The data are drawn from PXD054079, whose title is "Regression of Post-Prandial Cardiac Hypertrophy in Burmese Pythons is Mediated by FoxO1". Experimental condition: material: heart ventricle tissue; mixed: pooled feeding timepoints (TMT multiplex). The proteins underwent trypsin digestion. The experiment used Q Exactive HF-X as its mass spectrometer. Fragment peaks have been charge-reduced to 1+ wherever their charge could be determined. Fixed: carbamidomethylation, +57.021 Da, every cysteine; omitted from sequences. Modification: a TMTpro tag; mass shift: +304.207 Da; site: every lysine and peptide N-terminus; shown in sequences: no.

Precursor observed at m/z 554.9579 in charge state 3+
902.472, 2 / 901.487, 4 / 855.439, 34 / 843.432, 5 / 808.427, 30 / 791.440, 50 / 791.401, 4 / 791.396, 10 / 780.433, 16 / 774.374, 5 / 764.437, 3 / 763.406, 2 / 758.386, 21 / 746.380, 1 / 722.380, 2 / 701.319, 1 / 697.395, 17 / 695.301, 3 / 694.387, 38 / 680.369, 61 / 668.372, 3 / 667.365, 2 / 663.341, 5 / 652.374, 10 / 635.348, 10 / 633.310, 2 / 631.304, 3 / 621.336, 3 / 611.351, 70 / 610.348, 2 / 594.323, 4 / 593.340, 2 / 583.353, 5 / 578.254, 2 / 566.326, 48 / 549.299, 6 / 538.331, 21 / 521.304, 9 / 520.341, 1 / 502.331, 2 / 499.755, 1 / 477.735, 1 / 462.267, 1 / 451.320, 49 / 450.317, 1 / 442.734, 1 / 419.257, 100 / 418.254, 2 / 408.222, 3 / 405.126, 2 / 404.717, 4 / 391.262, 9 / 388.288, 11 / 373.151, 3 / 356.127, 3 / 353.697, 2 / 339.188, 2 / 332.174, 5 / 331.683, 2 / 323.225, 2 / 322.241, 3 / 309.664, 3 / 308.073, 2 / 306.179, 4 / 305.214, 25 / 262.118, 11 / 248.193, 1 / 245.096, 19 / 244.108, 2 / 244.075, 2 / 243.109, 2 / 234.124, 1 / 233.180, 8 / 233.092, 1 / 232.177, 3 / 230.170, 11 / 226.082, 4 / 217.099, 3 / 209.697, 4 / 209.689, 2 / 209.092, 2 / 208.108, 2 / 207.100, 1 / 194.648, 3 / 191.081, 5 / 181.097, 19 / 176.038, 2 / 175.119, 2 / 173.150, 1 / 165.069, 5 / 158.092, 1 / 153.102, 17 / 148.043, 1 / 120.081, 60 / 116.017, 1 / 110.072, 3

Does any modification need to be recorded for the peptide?
Yes, namely oxidation on M6.

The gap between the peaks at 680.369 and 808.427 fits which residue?
The gap equals 128.058 and corresponds to glutamine (Q), which has a residue mass of 128.059.

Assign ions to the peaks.
451.320 y1 +K | 611.351 y2 +C | 306.179 y2^2 | 758.386 y3 +M(ox) | 855.439 y4 +P | 419.257 b1 +N | 566.326 b2 +F | 680.369 b3 +N | 808.427 b4 +Q | 593.340 y2-H2O | 594.323 y2-NH3 | 694.387 y3-CH4SO | 791.440 y4-CH4SO | 549.299 b2-NH3 | 663.341 b3-NH3 | 791.401 b4-NH3 | 391.262 a1 | 538.331 a2 | 652.374 a3 | 780.433 a4 | 217.099 internal PM(ox)-CO | 234.124 internal FN-CO | 243.109 internal NQ | 245.096 internal PM(ox) | 262.118 internal FN | 308.073 internal M(ox)C | 373.151 internal QPM(ox) | 405.126 internal PM(ox)C | 120.081 imm F | 305.214 tag ion

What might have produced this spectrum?
NFNQPM(ox)CK - 99%

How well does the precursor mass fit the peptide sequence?
By calculation the m/z is 554.9578, which means an error of +0.2 ppm.

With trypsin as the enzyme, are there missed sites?
No missed cleavages.

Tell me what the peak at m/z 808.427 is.
The ion b4 gives the peak at m/z 808.427; it corresponds to the first 4 residues (NFNQ), charge 1+.

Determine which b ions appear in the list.
b1, b2, b3 and b4.